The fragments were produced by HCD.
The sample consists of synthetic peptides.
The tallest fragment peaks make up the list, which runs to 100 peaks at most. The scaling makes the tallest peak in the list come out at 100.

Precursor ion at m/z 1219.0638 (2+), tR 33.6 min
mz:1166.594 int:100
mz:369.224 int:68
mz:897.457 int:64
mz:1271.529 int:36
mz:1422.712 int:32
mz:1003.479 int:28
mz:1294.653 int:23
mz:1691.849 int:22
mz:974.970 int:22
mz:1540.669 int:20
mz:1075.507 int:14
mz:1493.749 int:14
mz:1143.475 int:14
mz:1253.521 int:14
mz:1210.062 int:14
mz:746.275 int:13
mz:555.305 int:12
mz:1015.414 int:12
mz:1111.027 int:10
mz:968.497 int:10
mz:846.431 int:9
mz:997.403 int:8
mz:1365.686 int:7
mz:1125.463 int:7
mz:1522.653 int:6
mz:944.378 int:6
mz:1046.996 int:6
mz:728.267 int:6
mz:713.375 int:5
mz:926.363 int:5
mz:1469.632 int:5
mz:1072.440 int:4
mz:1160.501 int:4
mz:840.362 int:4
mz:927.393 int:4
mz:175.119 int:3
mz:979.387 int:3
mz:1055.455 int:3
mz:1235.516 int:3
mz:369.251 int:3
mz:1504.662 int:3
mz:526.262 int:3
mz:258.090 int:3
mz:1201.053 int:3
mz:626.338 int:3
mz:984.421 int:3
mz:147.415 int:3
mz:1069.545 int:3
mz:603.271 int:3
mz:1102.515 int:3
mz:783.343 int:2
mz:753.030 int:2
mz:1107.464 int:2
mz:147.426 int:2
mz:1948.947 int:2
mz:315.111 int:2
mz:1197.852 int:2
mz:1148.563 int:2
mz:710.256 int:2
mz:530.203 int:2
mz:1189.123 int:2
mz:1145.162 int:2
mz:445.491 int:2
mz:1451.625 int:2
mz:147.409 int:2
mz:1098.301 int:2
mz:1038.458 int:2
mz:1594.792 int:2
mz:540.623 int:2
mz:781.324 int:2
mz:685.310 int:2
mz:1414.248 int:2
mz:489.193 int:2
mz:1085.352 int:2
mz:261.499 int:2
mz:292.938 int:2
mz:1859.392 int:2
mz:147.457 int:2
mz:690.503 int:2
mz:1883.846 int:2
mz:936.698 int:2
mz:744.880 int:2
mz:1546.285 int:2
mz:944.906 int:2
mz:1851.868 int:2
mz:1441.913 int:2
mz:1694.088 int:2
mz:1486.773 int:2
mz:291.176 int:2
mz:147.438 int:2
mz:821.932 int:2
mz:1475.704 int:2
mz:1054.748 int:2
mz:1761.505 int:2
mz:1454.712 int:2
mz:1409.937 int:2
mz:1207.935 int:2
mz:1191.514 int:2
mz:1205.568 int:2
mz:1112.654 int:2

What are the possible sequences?
SEAGSGPC(+57.02)PTAGAQPTAPSSAWPPR, 0.99

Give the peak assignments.
175.119: y1+, 258.090: int(PC(+57.02)), 315.111: int(GPC(+57.02)), 369.224: y3+, 489.193: b6+, 526.262: int(PTAGAQ), 555.305: y4+, 626.338: y5+, 713.375: y6+, 728.267: b8-H2O+, 746.275: b8+, 846.431: y17++, 897.457: y8+, 926.363: b10-H2O+, 944.378: b10+, 968.497: y9+, 974.970: y19++, 997.403: b11-H2O+, 1003.479: y20++, 1015.414: b11+, 1046.996: y21++, 1069.545: y10+, 1072.440: b12+, 1075.507: y22++, 1102.515: y23-NH3++, 1111.027: y23++, 1125.463: b13-H2O+, 1143.475: b13+, 1166.594: y11+, 1210.062: precursor-H2O++, 1253.521: b14-H2O+, 1271.529: b14+, 1294.653: y12+, 1365.686: y13+, 1422.712: y14+, 1451.625: b16-H2O+, 1469.632: b16+, 1493.749: y15+, 1522.653: b17-H2O+, 1540.669: b17+, 1594.792: y16+, 1691.849: y17+, 1851.868: y18+, 1948.947: y19+